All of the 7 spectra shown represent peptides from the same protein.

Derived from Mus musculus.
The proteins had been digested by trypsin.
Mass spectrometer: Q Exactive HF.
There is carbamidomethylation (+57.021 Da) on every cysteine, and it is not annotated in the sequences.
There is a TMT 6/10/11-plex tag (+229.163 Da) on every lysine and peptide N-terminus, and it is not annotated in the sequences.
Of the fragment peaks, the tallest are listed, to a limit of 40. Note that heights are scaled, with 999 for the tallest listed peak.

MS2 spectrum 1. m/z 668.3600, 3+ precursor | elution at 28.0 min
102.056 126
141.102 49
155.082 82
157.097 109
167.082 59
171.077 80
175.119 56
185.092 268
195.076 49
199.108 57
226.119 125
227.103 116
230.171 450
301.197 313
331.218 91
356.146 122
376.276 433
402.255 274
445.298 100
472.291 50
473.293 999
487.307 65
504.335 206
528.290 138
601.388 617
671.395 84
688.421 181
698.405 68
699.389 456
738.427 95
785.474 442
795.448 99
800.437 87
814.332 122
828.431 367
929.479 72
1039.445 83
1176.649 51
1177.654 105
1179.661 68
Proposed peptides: {"TAAPEETSTTPSPQK": "90%"}
Peak assignments:
| m/z | ion |
|---|---|
| 376.276 | y(1) |
| 504.335 | y(2) |
| 601.388 | y(3) |
| 301.197 | y(3) 2+ |
| 688.421 | y(4) |
| 785.474 | y(5) |
| 331.218 | b(1) |
| 402.255 | b(2) |
| 473.293 | b(3) |
| 699.389 | b(5) |
| 828.431 | b(6) |
| 929.479 | b(7) |
| 487.307 | y(2)-NH3 |
| 671.395 | y(4)-NH3 |
| 445.298 | a(3) |
| 800.437 | a(6) |
| 157.097 | int PS-CO |
| 167.082 | int PS-H2O |
| 185.092 | int PS |
| 199.108 | int TP |
| 226.119 | int PQ |
| 227.103 | int PE |
| 356.146 | int PEE |
| 102.056 | imm(E) |
| 230.171 | cleaved tag |

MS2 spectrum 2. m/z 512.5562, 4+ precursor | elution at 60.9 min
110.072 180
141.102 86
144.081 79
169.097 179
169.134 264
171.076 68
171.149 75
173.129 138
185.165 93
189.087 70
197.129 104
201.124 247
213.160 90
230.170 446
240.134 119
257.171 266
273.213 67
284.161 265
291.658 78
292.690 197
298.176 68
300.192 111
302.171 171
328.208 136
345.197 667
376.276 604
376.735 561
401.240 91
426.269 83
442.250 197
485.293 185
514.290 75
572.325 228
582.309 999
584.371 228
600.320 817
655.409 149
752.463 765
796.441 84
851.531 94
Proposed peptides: {"DPASPVTSLVVPAAHK": "99%"}
Peak assignments:
| m/z | ion |
|---|---|
| 376.276 | y(1) |
| 257.171 | y(2) 2+ |
| 584.371 | y(3) |
| 292.690 | y(3) 2+ |
| 655.409 | y(4) |
| 328.208 | y(4) 2+ |
| 752.463 | y(5) |
| 376.735 | y(5) 2+ |
| 851.531 | y(6) |
| 426.269 | y(6) 2+ |
| 345.197 | b(1) |
| 442.250 | b(2) |
| 600.320 | b(4) |
| 796.441 | b(6) |
| 582.309 | b(4)-H2O |
| 485.293 | a(3) |
| 572.325 | a(4) |
| 141.102 | int PA-CO |
| 169.097 | int PA |
| 169.134 | int PV-CO |
| 171.076 | int TS-H2O |
| 173.129 | int VT-CO |
| 185.165 | int LV-CO |
| 189.087 | int TS |
| 197.129 | int PV |
| 201.124 | int VT |
| 213.160 | int LV |
| 240.134 | int PAA |
| 284.161 | int SPV |
| 298.176 | int PVT |
| 300.192 | int SLV |
| 302.171 | int TSL |
| 401.240 | int VTSL |
| 110.072 | imm(H) |
| 230.170 | cleaved tag |

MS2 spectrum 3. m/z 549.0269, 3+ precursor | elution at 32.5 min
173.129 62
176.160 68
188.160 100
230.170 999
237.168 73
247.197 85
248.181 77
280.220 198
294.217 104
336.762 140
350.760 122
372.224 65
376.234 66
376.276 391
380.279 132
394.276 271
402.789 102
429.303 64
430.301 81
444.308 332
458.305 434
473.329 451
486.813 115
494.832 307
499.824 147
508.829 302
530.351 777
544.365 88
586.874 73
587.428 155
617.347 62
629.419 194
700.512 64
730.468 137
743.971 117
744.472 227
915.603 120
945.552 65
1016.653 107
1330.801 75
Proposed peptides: {"KLSQTVGPK": "99%"}
Peak assignments:
| m/z | ion |
|---|---|
| 376.276 | y(1) |
| 473.329 | y(2) |
| 237.168 | y(2) 2+ |
| 530.351 | y(3) |
| 629.419 | y(4) |
| 730.468 | y(5) |
| 945.552 | y(7) |
| 587.428 | b(1) |
| 294.217 | b(1) 2+ |
| 700.512 | b(2) |
| 350.760 | b(2) 2+ |
| 394.276 | b(3) 2+ |
| 915.603 | b(4) |
| 458.305 | b(4) 2+ |
| 1016.653 | b(5) |
| 508.829 | b(5) 2+ |
| 586.874 | b(7) 2+ |
| 499.824 | b(5)-H2O 2+ |
| 230.170 | cleaved tag |

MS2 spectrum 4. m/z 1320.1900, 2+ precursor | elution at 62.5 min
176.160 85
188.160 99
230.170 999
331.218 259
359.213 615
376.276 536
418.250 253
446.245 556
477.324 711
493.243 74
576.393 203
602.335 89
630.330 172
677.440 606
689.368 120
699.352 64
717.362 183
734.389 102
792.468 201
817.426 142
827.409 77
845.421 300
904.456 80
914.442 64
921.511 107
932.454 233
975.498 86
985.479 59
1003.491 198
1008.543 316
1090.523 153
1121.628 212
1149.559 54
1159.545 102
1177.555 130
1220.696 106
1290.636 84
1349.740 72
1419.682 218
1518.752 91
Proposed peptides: {"ESPSSQSASSLEVLSEDTVTK": "99%"}
Peak assignments:
| m/z | ion |
|---|---|
| 376.276 | y(1) |
| 477.324 | y(2) |
| 576.393 | y(3) |
| 677.440 | y(4) |
| 792.468 | y(5) |
| 921.511 | y(6) |
| 1008.543 | y(7) |
| 1121.628 | y(8) |
| 1220.696 | y(9) |
| 1349.740 | y(10) |
| 359.213 | b(1) |
| 446.245 | b(2) |
| 630.330 | b(4) |
| 717.362 | b(5) |
| 845.421 | b(6) |
| 932.454 | b(7) |
| 1003.491 | b(8) |
| 1090.523 | b(9) |
| 1177.555 | b(10) |
| 1290.636 | b(11) |
| 1419.682 | b(12) |
| 1518.752 | b(13) |
| 699.352 | b(5)-H2O |
| 827.409 | b(6)-H2O |
| 914.442 | b(7)-H2O |
| 985.479 | b(8)-H2O |
| 1159.545 | b(10)-H2O |
| 331.218 | a(1) |
| 418.250 | a(2) |
| 602.335 | a(4) |
| 689.368 | a(5) |
| 817.426 | a(6) |
| 904.456 | a(7) |
| 975.498 | a(8) |
| 1149.559 | a(10) |
| 230.170 | cleaved tag |

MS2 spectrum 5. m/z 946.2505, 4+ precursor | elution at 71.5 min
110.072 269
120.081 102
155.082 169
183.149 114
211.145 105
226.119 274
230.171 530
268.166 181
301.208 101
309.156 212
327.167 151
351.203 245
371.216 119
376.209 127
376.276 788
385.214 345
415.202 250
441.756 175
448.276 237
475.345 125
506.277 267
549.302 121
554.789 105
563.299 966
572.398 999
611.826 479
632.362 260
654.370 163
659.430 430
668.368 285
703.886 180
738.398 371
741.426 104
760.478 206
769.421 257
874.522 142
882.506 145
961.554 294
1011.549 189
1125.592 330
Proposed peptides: {"AFPSHLENPLASVQPGLM[Oxidation]SCPQTLSNTSPVK": "99%"}
Peak assignments:
| m/z | ion |
|---|---|
| 376.276 | y(1) |
| 475.345 | y(2) |
| 572.398 | y(3) |
| 659.430 | y(4) |
| 760.478 | y(5) |
| 874.522 | y(6) |
| 961.554 | y(7) |
| 301.208 | b(1) |
| 448.276 | b(2) |
| 632.362 | b(4) |
| 769.421 | b(5) |
| 385.214 | b(5) 2+ |
| 882.506 | b(6) |
| 441.756 | b(6) 2+ |
| 1011.549 | b(7) |
| 506.277 | b(7) 2+ |
| 1125.592 | b(8) |
| 563.299 | b(8) 2+ |
| 611.826 | b(9) 2+ |
| 668.368 | b(10) 2+ |
| 703.886 | b(11) 2+ |
| 376.209 | b(5)-H2O 2+ |
| 554.789 | b(8)-NH3 2+ |
| 738.398 | b(12)-H2O 2+ |
| 741.426 | a(5) |
| 155.082 | int PG |
| 183.149 | int PL-CO |
| 211.145 | int PL |
| 226.119 | int QP |
| 268.166 | int PGL |
| 309.156 | int PQT-H2O |
| 327.167 | int PQT |
| 415.202 | int PGLM[Oxidation] |
| 110.072 | imm(H) |
| 120.081 | imm(F) |
| 230.171 | cleaved tag |

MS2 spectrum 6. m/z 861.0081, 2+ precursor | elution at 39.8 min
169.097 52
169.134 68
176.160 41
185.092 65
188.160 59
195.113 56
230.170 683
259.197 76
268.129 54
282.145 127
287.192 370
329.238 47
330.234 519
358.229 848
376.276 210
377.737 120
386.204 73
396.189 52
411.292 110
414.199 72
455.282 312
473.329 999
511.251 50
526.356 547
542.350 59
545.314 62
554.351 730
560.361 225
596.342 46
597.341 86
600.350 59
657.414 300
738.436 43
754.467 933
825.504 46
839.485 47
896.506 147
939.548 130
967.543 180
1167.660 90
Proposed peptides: {"GAPVPSTGAPPSPK": "99%"}
Peak assignments:
| m/z | ion |
|---|---|
| 376.276 | y(1) |
| 473.329 | y(2) |
| 560.361 | y(3) |
| 657.414 | y(4) |
| 754.467 | y(5) |
| 825.504 | y(6) |
| 1167.660 | y(10) |
| 287.192 | b(1) |
| 358.229 | b(2) |
| 455.282 | b(3) |
| 554.351 | b(4) |
| 738.436 | b(6) |
| 839.485 | b(7) |
| 896.506 | b(8) |
| 967.543 | b(9) |
| 542.350 | y(3)-H2O |
| 259.197 | a(1) |
| 330.234 | a(2) |
| 526.356 | a(4) |
| 939.548 | a(9) |
| 169.097 | int AP |
| 185.092 | int PS |
| 195.113 | int PP |
| 282.145 | int PPS |
| 414.199 | int PSTGA |
| 511.251 | int PSTGAP |
| 230.170 | cleaved tag |

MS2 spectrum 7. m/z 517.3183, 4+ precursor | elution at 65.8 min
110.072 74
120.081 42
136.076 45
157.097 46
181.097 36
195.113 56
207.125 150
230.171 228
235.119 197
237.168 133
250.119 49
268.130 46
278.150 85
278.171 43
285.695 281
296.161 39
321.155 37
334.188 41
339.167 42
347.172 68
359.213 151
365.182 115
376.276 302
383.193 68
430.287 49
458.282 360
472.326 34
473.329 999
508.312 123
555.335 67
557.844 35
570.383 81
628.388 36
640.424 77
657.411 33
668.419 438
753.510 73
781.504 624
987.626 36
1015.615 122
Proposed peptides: {"EVPLLPHVPPTSPPK": "99%"}
Peak assignments:
| m/z | ion |
|---|---|
| 376.276 | y(1) |
| 473.329 | y(2) |
| 237.168 | y(2) 2+ |
| 570.383 | y(3) |
| 285.695 | y(3) 2+ |
| 657.411 | y(4) |
| 359.213 | b(1) |
| 458.282 | b(2) |
| 555.335 | b(3) |
| 668.419 | b(4) |
| 781.504 | b(5) |
| 1015.615 | b(7) |
| 508.312 | b(7) 2+ |
| 557.844 | b(8) 2+ |
| 430.287 | a(2) |
| 640.424 | a(4) |
| 753.510 | a(5) |
| 987.626 | a(7) |
| 195.113 | int PP |
| 207.125 | int PH-CO |
| 235.119 | int PH |
| 278.150 | int PPT-H2O |
| 296.161 | int PPT |
| 334.188 | int PHV |
| 383.193 | int PPTS |
| 110.072 | imm(H) |
| 230.171 | cleaved tag |

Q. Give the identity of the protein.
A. Nascent polypeptide-associated complex subunit alpha, muscle-specific form (Naca, P70670).